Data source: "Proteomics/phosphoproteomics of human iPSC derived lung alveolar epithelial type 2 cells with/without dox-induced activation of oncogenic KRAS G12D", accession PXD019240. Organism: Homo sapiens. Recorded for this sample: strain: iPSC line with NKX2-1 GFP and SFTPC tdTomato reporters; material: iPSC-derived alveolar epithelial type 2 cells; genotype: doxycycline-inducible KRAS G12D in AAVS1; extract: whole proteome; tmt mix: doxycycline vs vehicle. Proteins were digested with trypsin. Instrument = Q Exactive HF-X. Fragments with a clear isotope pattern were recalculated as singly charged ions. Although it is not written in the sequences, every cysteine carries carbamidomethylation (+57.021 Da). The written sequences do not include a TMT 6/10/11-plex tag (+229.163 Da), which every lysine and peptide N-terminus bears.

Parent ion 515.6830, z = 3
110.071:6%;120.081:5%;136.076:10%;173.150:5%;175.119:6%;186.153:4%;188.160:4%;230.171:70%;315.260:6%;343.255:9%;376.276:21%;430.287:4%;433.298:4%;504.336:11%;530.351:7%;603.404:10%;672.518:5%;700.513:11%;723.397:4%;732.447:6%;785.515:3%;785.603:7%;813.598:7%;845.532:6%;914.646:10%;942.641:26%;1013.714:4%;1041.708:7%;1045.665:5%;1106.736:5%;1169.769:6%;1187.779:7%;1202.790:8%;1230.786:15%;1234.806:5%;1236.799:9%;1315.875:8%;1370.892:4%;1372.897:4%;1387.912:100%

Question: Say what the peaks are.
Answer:
| m/z | ion |
|---|---|
| 376.276 | y1 |
| 504.336 | y2 |
| 603.404 | y3 |
| 732.447 | y4 |
| 845.532 | y5 |
| 1202.790 | y6 |
| 343.255 | b1 |
| 700.513 | b2 |
| 813.598 | b3 |
| 942.641 | b4 |
| 1041.708 | b5 |
| 1169.769 | b6 |
| 315.260 | a1 |
| 672.518 | a2 |
| 785.603 | a3 |
| 914.646 | a4 |
| 1013.714 | a5 |
| 230.171 | intact tag |

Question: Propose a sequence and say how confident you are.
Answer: {"LKLEVQK": "very high, 98%"}

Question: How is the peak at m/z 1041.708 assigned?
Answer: You are looking at b5 at m/z 1041.708, which corresponds to the first 5 residues (LKLEV), charge 1+.

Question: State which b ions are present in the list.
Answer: b1, b2, b3, b4, b5 and b6.